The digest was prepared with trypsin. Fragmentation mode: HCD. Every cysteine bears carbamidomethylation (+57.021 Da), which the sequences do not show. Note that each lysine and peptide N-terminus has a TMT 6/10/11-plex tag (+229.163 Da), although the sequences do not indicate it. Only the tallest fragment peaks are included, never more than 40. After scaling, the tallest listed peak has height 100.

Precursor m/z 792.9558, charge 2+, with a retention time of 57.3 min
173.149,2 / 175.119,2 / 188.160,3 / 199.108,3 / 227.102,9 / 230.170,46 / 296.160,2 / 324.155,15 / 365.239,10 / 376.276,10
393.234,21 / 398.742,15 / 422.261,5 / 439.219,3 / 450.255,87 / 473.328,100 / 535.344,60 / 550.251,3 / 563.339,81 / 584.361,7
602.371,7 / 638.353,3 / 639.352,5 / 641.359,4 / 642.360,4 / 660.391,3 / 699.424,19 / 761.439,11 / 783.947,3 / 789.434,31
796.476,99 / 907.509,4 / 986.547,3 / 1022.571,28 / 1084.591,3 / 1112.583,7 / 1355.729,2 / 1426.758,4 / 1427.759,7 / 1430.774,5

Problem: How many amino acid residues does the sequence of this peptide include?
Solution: It has 10 residues.

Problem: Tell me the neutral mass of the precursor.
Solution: Multiplying (m/z − 1.00728) by 2 gives a neutral mass of 1583.897 Da.

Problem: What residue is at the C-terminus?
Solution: Lysine, symbol K.

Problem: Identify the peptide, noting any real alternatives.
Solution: {"YGIPEPPEPK": "near certain, 99%"}

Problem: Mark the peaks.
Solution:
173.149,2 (?) / 175.119,2 (?) / 188.160,3 (?) / 199.108,3 (internal PE-CO) / 227.102,9 (internal PE) / 230.170,46 (intact tag) / 296.160,2 (?) / 324.155,15 (internal PEP) / 365.239,10 (a1) / 376.276,10 (y1)
393.234,21 (b1) / 398.742,15 (y5^2+) / 422.261,5 (a2) / 439.219,3 (?) / 450.255,87 (b2) / 473.328,100 (y2) / 535.344,60 (a3) / 550.251,3 (internal PEPPE) / 563.339,81 (b3) / 584.361,7 (y3-H2O)
602.371,7 (y3) / 638.353,3 (?) / 639.352,5 (?) / 641.359,4 (?) / 642.360,4 (?) / 660.391,3 (b4) / 699.424,19 (y4) / 761.439,11 (a5) / 783.947,3 (parent-H2O^2+) / 789.434,31 (b5)
796.476,99 (y5) / 907.509,4 (y6-H2O) / 986.547,3 (?) / 1022.571,28 (y7) / 1084.591,3 (a8) / 1112.583,7 (b8) / 1355.729,2 (?) / 1426.758,4 (?) / 1427.759,7 (?) / 1430.774,5 (?)

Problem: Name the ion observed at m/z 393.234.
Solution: m/z 393.234: b1, the first residue (Y), charge 1+.